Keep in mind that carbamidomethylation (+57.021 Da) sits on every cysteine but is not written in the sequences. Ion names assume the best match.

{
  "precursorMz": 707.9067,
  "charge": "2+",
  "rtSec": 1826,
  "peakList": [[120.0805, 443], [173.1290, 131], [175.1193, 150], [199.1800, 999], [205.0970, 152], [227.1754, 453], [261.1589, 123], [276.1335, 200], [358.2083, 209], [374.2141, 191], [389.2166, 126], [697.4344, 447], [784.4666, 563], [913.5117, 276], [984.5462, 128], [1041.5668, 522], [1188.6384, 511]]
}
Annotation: 175.1193 y1; 374.2141 y4; 697.4344 y7; 784.4666 y8; 913.5117 y9; 984.5462 y10; 1041.5668 y11; 1188.6384 y12; 227.1754 b2; 199.1800 a2; 205.0970 int. FG; 261.1589 int. IF; 276.1335 int. FGA; 389.2166 int. IFGA; 120.0805 immonium F
Peptide: LIFGAESPLLAAGR (0.70); else LLFGAESPLLAAGR (0.30)
Mass alone cannot separate the I and L versions.
Neutral mass: 1413.799 Da

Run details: The sample: material: biological traces on historical clothing; extract: SDS-PAGE single band, trypsin digest. Enzyme: trypsin. Instrument | Orbitrap Astral.